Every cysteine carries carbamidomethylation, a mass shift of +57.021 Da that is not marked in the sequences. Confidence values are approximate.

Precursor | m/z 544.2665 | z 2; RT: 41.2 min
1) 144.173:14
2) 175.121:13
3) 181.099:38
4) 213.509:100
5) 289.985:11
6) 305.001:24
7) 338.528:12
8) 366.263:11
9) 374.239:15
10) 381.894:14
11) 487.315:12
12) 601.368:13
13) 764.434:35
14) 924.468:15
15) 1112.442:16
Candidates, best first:
- YCYNLGGIK - secure
Calculated monoisotopic mass: 1086.5168 Da; Precursor error: +1.5 ppm; Share of listed intensity explained: 26%; Backbone bonds with an ion: 5 of 8; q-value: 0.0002; Protein: Arylsulfatase AtsD (atsD, A0A2I7W4C5); Position in protein: 661-669; Taxon: Mycobacterium tuberculosis; Measured neutral mass: 1086.518 Da
Assigned peaks: y(4) at 374.239; y(5) at 487.315; y(6) at 601.368; y(7) at 764.434; y(8) at 924.468

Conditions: In terms of species, the sample is from Mycobacterium tuberculosis. Experimental condition: material: cells; medium: Middlebrook 7H9 with OADC; extract: whole-cell lysate, in-gel trypsin digest. The digesting enzyme was trypsin. Which instrument? Q Exactive.